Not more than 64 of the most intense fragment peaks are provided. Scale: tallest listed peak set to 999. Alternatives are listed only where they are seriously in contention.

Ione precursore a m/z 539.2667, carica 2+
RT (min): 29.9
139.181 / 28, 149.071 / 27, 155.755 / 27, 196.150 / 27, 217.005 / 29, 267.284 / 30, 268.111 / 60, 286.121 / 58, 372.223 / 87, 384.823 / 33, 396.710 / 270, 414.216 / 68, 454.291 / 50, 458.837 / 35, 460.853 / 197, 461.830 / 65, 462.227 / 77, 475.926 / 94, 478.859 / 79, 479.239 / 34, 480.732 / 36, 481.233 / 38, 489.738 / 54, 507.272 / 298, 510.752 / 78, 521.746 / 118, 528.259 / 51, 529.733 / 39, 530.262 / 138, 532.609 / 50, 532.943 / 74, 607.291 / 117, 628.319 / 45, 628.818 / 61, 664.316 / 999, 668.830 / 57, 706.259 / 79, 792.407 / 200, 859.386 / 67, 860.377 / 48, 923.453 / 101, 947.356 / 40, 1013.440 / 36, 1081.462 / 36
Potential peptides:
- GPMKGGNFGGR, almost certain
PTMs: none | Elemental formula: C45H72N16O13S | Error: +0.3 ppm | Explained intensity: 52% | Observed mass: 1076.519 Da | Order not shown by the fragments: N7-R11
Marked peaks: 268.111 = b3-H2O; 286.121 = b3; 396.710 = y8^2+; 414.216 = b4; 462.227 = y9^2+; 510.752 = y10^2+; 528.259 = b6; 530.262 = precursor-H2O^2+; 607.291 = y6; 664.316 = y7; 792.407 = y8; 923.453 = y9

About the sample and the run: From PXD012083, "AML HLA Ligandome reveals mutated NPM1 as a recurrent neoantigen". Species sampled: Homo sapiens. Take into account that no protease digestion was applied to these peptides. Fragmentation technique: CID.